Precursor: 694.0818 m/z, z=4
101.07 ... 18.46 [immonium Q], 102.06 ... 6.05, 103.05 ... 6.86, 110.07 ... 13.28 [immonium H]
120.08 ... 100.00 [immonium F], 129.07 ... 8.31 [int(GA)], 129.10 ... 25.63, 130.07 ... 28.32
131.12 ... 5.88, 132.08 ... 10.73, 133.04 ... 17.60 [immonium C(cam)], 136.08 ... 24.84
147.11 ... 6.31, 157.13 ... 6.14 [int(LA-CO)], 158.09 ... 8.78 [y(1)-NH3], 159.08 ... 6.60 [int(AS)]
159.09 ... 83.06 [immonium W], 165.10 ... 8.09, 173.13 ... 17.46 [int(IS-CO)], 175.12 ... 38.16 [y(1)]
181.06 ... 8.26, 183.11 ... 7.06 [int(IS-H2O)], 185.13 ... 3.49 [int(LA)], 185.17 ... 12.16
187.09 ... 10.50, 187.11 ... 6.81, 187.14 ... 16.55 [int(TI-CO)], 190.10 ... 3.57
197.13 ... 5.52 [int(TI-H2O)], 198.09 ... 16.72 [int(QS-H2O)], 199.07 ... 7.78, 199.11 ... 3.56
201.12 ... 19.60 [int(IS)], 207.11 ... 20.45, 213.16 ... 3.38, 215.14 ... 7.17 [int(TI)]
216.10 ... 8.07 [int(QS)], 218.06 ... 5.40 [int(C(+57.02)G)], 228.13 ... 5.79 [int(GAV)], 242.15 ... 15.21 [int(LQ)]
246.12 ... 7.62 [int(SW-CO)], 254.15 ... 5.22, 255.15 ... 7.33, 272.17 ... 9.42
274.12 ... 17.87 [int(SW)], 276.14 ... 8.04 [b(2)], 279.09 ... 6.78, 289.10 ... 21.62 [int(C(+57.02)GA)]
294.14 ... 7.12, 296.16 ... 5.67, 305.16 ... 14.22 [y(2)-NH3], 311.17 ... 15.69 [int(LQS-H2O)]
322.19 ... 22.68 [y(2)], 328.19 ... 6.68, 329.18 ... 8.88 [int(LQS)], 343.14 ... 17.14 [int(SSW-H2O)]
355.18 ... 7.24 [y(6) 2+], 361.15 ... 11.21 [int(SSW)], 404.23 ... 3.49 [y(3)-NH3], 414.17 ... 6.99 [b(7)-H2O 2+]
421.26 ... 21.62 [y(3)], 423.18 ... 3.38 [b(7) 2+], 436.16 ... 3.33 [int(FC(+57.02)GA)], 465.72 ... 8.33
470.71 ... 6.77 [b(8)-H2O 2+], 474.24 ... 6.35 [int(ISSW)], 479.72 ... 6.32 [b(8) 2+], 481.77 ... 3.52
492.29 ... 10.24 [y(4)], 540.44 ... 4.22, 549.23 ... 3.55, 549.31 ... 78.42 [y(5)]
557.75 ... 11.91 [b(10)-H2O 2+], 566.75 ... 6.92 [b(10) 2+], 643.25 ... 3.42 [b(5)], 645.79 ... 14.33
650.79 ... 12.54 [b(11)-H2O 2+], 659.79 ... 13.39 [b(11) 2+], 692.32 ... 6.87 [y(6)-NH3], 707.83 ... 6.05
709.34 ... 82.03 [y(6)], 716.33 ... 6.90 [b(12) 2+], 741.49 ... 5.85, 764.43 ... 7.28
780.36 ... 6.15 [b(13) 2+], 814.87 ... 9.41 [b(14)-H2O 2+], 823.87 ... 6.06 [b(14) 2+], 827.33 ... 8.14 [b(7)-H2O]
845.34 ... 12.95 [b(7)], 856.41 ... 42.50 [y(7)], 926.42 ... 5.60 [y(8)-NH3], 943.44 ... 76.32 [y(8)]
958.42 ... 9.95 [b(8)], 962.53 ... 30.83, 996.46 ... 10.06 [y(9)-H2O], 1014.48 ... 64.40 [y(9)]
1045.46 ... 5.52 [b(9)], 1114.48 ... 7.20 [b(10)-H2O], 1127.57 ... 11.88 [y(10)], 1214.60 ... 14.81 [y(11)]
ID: M(+15.99)KHDDTTISSWLQSLASFC(+57.02)GAVFR
Est. probability: 0.98
Other possibilities: none
PTMs: oxidation on M1 and carbamidomethylation on C19
Molecular formula: C121H185N33O38S2
Theoretical neutral mass: 2772.3000 Da
Precursor mass error: -0.7 ppm
Bond coverage: 19 of 23
Neutral mass: 2772.298 Da
Order taken from the database: M1-K2, H3-D5

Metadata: The biological source of the sample is Homo sapiens. Sample details: material: fibroblast cells; treatment: interleukin 1-beta; extract: nuclear protein fraction; method: data-dependent LC-MS/MS, Q Exactive, label-free. For digestion, trypsin was used. MS/MS fragmentation: HCD.